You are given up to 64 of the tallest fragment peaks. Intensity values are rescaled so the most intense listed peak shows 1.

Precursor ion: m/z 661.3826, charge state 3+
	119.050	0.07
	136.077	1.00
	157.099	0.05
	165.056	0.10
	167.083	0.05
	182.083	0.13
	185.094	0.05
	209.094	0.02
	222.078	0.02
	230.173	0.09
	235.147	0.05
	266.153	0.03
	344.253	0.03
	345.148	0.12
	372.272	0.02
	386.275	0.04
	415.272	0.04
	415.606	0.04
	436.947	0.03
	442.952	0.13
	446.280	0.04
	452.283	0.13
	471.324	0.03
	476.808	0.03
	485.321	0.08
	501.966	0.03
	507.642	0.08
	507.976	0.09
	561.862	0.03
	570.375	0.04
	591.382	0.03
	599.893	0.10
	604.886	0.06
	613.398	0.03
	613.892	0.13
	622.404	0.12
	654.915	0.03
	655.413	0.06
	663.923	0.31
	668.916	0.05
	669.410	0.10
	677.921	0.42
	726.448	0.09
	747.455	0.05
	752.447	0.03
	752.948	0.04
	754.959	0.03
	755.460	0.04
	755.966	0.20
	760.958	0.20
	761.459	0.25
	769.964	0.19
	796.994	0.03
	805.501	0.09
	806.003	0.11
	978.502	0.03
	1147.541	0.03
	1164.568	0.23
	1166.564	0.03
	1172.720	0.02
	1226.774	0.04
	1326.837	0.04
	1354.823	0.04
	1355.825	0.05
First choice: (tmt)-RK(tmt)PELGSQPSVYY (0.99)
Modifications: a TMT 6/10/11-plex tag on the N-terminus and a TMT 6/10/11-plex tag on K2
Elemental formula: C85[13C]8H146N20[15N]2O25
Explained intensity: 57%
Cleavages seen: 10 of 12
From protein: 4Fe-4S ferredoxin iron-sulfur binding domain protein (Dhaf_0259, B8G0Q8)
Precursor neutral mass: 1981.126 Da
Termini: one end was not made by the enzyme
Residues the ladder does not order: P3-E4, L5-G6
Fragment matches:
182.083: y1
345.148: y2
386.275: b1
372.272: b2^2
485.321: b4^2
570.375: b6^2
1226.774: b7
613.892: b7^2
1354.823: b8
677.921: b8^2
726.448: b9^2
769.964: b10^2
476.808: b4-17^2
561.862: b6-17^2
604.886: b7-18^2
668.916: b8-18^2
669.410: b8-17^2
760.958: b10-18^2
1326.837: a8
157.099: internal-PS-28
167.083: internal-PS-18
185.094: internal-PS
136.077: immonium Y
230.173: whole tag
761.459: b10-18^2 iso1
1355.825: b8 iso1

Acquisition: The sample under study is from Desulfitobacterium hafniense DCB-2. Conditions of this sample: strain: DCB-2; material: cells; extract: OFF-Gel peptide fraction; fraction: 11. Enzyme used for proteolysis: trypsin. The fragmentation method was HCD, and the measurements were made on Orbitrap Fusion Lumos.